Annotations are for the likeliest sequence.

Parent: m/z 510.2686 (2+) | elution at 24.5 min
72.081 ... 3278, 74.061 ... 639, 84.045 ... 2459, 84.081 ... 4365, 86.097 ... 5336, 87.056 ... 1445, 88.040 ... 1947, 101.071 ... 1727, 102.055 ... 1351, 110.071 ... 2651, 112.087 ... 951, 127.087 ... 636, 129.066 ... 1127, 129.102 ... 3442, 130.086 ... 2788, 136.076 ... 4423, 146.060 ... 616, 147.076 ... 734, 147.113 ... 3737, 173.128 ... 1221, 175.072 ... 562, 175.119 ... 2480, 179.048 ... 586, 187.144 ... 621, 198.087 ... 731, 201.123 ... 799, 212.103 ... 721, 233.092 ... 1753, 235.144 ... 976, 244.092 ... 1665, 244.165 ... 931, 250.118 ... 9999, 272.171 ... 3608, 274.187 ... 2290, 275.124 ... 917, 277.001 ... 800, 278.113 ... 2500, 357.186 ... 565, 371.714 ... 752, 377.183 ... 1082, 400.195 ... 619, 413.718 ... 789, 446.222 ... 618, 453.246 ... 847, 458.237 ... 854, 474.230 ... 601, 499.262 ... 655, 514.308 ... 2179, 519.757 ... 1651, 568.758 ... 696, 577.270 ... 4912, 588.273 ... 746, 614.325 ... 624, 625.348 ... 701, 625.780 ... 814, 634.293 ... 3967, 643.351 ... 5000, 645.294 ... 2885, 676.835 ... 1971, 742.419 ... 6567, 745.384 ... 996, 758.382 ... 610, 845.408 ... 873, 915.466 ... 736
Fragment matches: 147.113 (y1 +K), 244.165 (y2 +P), 514.308 (y4 +NR), 643.351 (y5 +E), 742.419 (y6 +V), 371.714 (y6²⁺), 453.246 (y7²⁺ +Y), 278.113 (b2 +NY), 377.183 (b3 +V), 129.102 (y1-H2O), 130.086 (y1-NH3), 87.056 (a1), 250.118 (a2), 400.195 (internal ENR), 499.262 (internal VENR), 72.081 (V immonium), 84.045 (E-H2O immonium), 84.081 (K-NH3 immonium), 102.055 (E immonium), 112.087 (R-NH3 immonium), 136.076 (Y immonium)
Candidate peptides:
  NYVENRPK - 99%
Chemical formula: C44H70N14O14 | Monoisotopic mass: 1018.5196 Da | Cleavages seen: 6 of 7

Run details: The biological material was derived from Mus musculus. The peptides come from proteins digested with trypsin. The spectra come from Q Exactive Plus, and fragmentation was by HCD.